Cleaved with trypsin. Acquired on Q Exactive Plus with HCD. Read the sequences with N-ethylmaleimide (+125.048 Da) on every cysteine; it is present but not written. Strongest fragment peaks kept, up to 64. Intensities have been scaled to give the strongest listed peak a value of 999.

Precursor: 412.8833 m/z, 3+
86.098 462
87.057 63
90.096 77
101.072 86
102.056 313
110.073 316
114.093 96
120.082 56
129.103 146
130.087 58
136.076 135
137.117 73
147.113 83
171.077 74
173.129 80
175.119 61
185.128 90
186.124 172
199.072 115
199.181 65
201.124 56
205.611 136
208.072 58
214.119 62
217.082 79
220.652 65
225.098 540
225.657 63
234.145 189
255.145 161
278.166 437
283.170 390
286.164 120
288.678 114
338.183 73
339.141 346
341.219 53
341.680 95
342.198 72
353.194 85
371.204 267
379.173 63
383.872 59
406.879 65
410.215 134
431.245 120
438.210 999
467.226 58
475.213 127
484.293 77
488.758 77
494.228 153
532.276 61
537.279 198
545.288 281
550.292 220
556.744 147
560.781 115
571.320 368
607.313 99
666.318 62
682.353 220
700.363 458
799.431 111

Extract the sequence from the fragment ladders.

The precursor at m/z 412.8833, charge 3+, has a neutral mass of 1235.628 Da.

The y ladder begins at 19.018 (water plus a proton) and is read from the C-terminus:
y1 147.113: +128.095 = K
y2 234.145: +87.032 = S
y3 371.204: +137.059 = H
y4 484.293: +113.089 = L/I
y5 571.320: +87.027 = S
y6 700.363: +129.043 = E
y7 799.431: +99.068 = V
Gap between the last y ion and the whole peptide (MH+): 437.20 = a stretch of undetermined residues

We read the b series from the N-terminus, starting from a proton (1.007):
b2 225.098: +224.091 = a mass that would fit H + S
b3 339.141: +114.043 = N
b4 438.210: +99.069 = V
b5 537.279: +99.069 = V
b6 666.318: +129.039 = E

What the steps support is [224.091 Da]NVVESLHSK; they leave the rest open. Any L could be I.

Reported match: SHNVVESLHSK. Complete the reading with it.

SH weighs 224.091, for the gap of 224.091.
The peptide's calculated mass is 1235.626 Da.

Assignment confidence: 99%
Fragment matches: 86.098 (imm(L/I)), 87.057 (imm(N)), 102.056 (imm(E)), 110.073 (imm(H)), 129.103 (y1-H2O), 130.087 (y1-NH3), 147.113 (y1), 173.129 (internal SL-CO), 186.124 (internal NV-CO), 199.072 (internal ES-H2O), 201.124 (internal SL), 214.119 (internal NV), 217.082 (internal ES), 225.098 (b2), 234.145 (y2), 286.164 (y5²⁺), 338.183 (internal SLH), 339.141 (b3), 341.680 (y6-H2O²⁺), 353.194 (y3-H2O), 371.204 (y3), 383.872 (y10³⁺), 406.879 (precursor-H2O³⁺), 410.215 (a4), 438.210 (b4), 467.226 (internal ESLH), 484.293 (y4), 537.279 (b5), 571.320 (y5), 666.318 (b6), 682.353 (y6-H2O), 700.363 (y6), 799.431 (y7)